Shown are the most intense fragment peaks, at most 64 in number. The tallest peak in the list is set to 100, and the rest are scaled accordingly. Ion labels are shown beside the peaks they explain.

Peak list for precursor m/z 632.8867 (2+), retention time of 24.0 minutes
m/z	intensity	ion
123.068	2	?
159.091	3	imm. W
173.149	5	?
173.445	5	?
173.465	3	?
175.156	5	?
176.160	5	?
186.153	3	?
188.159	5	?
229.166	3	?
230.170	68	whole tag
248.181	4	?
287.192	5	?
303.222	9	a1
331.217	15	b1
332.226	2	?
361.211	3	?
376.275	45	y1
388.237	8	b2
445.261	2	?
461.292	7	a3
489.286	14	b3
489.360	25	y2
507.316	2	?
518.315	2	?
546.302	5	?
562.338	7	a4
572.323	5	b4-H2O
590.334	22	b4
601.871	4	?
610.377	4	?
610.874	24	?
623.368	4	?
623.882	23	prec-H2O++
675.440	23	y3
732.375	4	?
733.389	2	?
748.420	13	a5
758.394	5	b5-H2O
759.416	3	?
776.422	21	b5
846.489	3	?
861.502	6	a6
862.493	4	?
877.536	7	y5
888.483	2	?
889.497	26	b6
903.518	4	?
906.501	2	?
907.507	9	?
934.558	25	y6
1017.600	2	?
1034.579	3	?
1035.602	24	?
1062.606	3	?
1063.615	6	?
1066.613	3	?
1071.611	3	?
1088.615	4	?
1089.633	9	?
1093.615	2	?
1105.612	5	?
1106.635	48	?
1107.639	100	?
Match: [TMT6plex]-TGTTWLK[TMT6plex]
Assignment confidence: very high, 99%
Molecular formula: C53[13C]8H99N11[15N]2O15; Calculated mass: 1263.7593 Da; Error: -0.3 ppm; Intensity explained: 52%; Measured neutral mass: 1263.759 Da; Residues the ladder does not order: none

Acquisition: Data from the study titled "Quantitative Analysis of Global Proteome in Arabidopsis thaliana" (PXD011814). The sample was taken from Arabidopsis thaliana. The sample: material: seedling. Digestion of the proteins employed trypsin. Acquisition details: instrument Q Exactive, fragmentation HCD.